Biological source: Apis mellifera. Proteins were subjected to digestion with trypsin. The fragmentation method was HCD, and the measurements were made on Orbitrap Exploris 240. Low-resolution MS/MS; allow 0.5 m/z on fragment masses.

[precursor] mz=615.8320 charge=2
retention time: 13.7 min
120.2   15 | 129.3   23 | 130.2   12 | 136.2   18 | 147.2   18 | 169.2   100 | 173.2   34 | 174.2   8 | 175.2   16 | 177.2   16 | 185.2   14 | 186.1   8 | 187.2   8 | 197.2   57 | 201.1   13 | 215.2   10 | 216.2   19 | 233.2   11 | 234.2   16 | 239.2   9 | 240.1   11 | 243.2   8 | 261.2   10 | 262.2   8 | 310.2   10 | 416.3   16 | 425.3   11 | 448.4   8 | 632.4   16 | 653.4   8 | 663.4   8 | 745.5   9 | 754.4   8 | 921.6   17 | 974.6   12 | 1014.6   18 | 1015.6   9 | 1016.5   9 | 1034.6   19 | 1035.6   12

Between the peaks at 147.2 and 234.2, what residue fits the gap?
Gap: 87.0 | Match: serine (S) | Residue mass: 87.0

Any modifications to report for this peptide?
No, nothing to report.

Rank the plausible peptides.
PVIEENTTISK
Confidence: almost certain

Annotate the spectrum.
129.3: y1-H2O
147.2: y1
169.2: a2
197.2: b2
216.2: y2-H2O
234.2: y2
310.2: b3
448.4: y4
663.4: y6
921.6: y8
1034.6: y9
1035.6: y9 M+1